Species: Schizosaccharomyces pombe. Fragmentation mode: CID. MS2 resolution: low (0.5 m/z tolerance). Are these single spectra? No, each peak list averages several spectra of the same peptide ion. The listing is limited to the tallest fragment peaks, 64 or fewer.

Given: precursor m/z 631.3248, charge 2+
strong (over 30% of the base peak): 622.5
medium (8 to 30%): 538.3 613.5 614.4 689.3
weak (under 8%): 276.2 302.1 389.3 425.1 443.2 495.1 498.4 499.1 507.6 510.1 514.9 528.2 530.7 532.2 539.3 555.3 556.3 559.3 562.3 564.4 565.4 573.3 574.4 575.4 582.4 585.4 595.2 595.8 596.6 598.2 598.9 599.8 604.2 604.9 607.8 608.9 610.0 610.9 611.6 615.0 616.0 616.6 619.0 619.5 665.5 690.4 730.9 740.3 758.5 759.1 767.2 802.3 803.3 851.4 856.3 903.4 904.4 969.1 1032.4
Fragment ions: 575.4 = y4; 689.3 = y5 +N; 802.3 = y6 +I; 903.4 = y7 +T; 1032.4 = y8 +E; 556.3 = b5-NH3; 856.3 = b7-NH3; 622.5 = parent-H2O++; 690.4 = y5 M+1; 803.3 = y6 M+1; 904.4 = y7 M+1
Proposed peptides:
1) QTETINWLEK - 99%
PTMs: none
Share of listed intensity explained: 53%
Source protein: Probable proteasome subunit alpha type-1 (SPBC646.16, O94517)
Location: 170-179
Species: Schizosaccharomyces pombe